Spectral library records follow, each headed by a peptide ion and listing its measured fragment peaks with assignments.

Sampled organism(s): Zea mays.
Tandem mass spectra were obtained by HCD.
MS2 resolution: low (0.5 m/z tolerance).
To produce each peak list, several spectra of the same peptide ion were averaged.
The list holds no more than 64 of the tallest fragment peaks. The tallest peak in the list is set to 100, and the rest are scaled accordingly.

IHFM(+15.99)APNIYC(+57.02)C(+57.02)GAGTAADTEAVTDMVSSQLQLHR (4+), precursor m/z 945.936
175.2   40 "y1", 178.2   12
251.2   20 "b2", 324.2   11
366.3   9, 425.4   31 "y3"
449.2   11, 470.6   35
471.4   17, 545.4   19 "b4"
552.5   23 "b9^2", 559.3   13
571.4   13, 587.4   13
616.4   56 "b5", 642.4   22
666.5   29 "y5", 793.2   16 "y14^2"
794.5   22 "y6", 827.5   65 "b7"
828.5   30 "b7 iso1", 846.5   9
848.7   13, 881.6   33 "y7"
882.6   20 "y7 iso1", 912.6   19 "a8"
940.6   98 "b8", 941.6   44 "b8 iso1"
968.6   98 "y8", 969.6   39 "y8 iso1"
970.6   11, 1001.3   45 "y18^2"
1002.3   14, 1036.7   36 "y19^2"
1037.7   11, 1039.7   15
1067.7   42 "y9", 1068.6   24 "y9 iso1"
1086.8   22, 1103.6   50 "b9"
1104.6   29 "b9 iso1", 1106.8   21 "y21-18^2"
1115.8   74 "y21^2", 1170.9   19 "y23-18^2"
1179.9   37 "y23^2", 1198.7   43 "y10"
1199.7   26 "y10 iso1", 1200.7   10
1250.9   14 "y24-18^2", 1259.8   21 "y24^2"
1260.7   17, 1263.7   19 "b10"
1313.8   36 "y11", 1314.8   23 "y11 iso1"
1330.9   10 "y25-18^2", 1331.8   10
1339.9   17 "y25^2", 1414.8   100 "y12"
1415.8   53 "y12 iso1", 1416.8   19
1513.9   29 "y13", 1514.9   19 "y13 iso1"
1584.9   25 "y14", 1585.9   17 "y14 iso1"
Estimated probability: 0.99

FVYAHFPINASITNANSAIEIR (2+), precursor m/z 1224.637
129.4   14, 130.2   11
136.0   15, 159.1   11
175.1   22 "y1", 187.2   12
201.1   11, 204.1   10
212.2   12, 240.3   11
285.2   15, 286.2   13
288.3   19 "y2", 372.3   18
374.2   11, 410.3   13 "b3"
502.3   11, 519.3   10
529.5   26, 530.4   26 "y4"
531.4   18, 545.5   13
590.4   28 "a5", 618.3   42 "b5"
652.5   10, 666.3   11
703.5   11, 715.5   10
737.5   25 "a6 or y14^2", 738.5   11
742.5   10, 765.5   48 "b6"
766.5   11 "b6 iso1", 769.6   13
802.5   14 "y7", 810.5   48
811.6   55, 812.6   30
813.6   17, 878.2   11
904.4   13, 955.3   13
984.8   18 "y18^2", 1075.4   19
1077.7   25, 1078.7   29
1079.8   15, 1088.8   11 "y10"
1089.7   13 "b9", 1172.7   10
1188.7   11, 1227.7   13
1258.8   10, 1275.7   14
1288.8   14 "y12", 1296.9   11
1359.9   15 "y13", 1474.0   12
1506.9   14, 1667.0   13 "y16-17"
1684.0   100 "y16", 1685.0   52 "y16 iso1"
1831.0   17 "y17 or b17-17", 1832.0   13
Estimated probability: 0.99

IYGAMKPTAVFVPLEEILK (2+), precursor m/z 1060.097
120.2   35 "imm(F)", 129.3   100
130.1   29, 136.2   29 "imm(Y)"
147.1   30 "y1", 175.2   38
183.1   56, 185.2   22
199.2   30, 200.3   23
211.1   52, 227.1   42
235.2   44, 243.1   21 "y2-17"
260.1   79 "y2", 270.1   22
277.2   23 "b2", 292.1   44
310.2   31, 334.1   60 "b3"
340.2   54, 341.2   23
342.2   31, 348.1   23
369.1   30, 373.2   31 "y3"
377.2   27 "a4", 403.1   24
405.1   53 "b4", 423.1   34
439.3   29, 441.2   24
460.2   33, 469.2   71
470.2   25, 502.3   22 "y4"
508.2   30 "a5", 516.3   36
536.3   33 "b5", 582.3   38
615.3   29, 631.3   21 "y5"
664.3   27 "b6", 743.4   24 "b7-18"
792.7   31 "y14^2", 809.4   62 "b15^2"
810.4   41, 811.3   20
841.5   79 "y7", 842.4   37 "y7 iso1"
957.8   20, 1003.6   20 "y18^2"
1083.5   29, 1087.6   22 "y9"
1147.5   21, 1179.5   24 "b11"
1189.7   35, 1190.7   24
1278.6   50 "b12", 1279.7   38 "b12 iso1"
1455.8   88 "y13", 1456.9   75 "y13 iso1"
1457.9   21, 1476.7   21
Estimated probability: 0.99